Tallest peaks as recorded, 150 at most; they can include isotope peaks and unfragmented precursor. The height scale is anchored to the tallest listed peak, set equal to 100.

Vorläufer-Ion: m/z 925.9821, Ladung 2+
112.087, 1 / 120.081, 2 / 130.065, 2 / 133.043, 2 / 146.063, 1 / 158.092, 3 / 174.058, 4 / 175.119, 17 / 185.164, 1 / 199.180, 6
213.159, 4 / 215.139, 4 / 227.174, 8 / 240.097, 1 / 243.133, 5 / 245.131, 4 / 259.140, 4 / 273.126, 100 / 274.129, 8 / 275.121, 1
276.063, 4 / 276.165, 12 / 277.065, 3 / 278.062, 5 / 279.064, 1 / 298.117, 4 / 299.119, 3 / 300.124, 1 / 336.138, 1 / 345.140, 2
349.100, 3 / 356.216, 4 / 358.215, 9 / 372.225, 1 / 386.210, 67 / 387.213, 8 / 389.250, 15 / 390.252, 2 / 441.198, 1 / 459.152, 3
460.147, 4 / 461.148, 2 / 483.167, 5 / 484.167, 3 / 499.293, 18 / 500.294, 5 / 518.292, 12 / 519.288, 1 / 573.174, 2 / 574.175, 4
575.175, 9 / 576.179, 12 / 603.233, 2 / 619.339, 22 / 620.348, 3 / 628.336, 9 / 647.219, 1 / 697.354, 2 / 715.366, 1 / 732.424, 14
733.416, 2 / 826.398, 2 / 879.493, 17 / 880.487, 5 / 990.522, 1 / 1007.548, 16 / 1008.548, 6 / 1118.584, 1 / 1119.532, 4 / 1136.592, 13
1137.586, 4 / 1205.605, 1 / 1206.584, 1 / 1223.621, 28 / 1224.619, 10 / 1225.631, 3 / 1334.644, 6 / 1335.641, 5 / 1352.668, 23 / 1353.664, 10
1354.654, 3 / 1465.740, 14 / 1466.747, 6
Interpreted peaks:
Imm-R-NH3	112.09
Imm-F	120.08
a1	146.06
y1-NH3	158.09
b1	174.06
y1	175.12
int VL-CO	185.16
int LL-CO	199.18
int VL	213.16
int LT	215.14
int LL	227.17
int LE	243.13
a2	245.13
y2-NH3	259.14
b2	273.13
b2 isotope	274.13
y2	276.17
int SEQ	345.14
int LLE	356.22
a3	358.22
y3-NH3	372.23
b3	386.21
b3 isotope	387.21
y3	389.25
y3 isotope	390.25
b4	499.29
b4 isotope	500.29
y4	518.29
y5	619.34
y5 isotope	620.35
b5	628.34
b6-H2O	697.35
b6	715.37
y6	732.42
b7-H2O	826.40
y7	879.49
y8-NH3	990.52
y8	1007.55
y8 isotope	1008.55
y9-H2O	1118.58
b9	1119.53
y9	1136.59
y9 isotope	1137.59
y10-H2O	1205.61
y10-NH3	1206.58
y10	1223.62
y10 isotope	1224.62
y10 2nd isotope	1225.63
y11-H2O	1334.64
y11-H2O isotope	1335.64
y11	1352.67
y11 isotope	1353.66
y12	1465.74
y12 isotope	1466.75
Interpretation: [Acetyl]-MVLLESEQFLTELTR (firm, 99%)
Modified residues: acetylation on the N-terminus | Chemical formula: C82H135N19O27S | Calculated monoisotopic mass: 1849.9496 Da | Intensity explained: 86% | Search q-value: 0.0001 | Order not fixed by the main ion series: none

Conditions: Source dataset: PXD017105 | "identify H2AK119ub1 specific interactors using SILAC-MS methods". The sample was taken from Homo sapiens. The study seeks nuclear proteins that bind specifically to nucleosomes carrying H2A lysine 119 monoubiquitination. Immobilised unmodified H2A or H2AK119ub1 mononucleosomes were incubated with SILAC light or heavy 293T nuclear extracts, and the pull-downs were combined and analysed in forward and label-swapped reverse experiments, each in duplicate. The sample: strain: HEK293T; material: nuclear extract pull-down; extract: mononucleosome pull-down, in-gel digest; bait: H2AK119ub1 mononucleosome and unmodified H2A mononucleosome mixed. Digested with trypsin. Mass spectrometer Q Exactive, fragmentation HCD.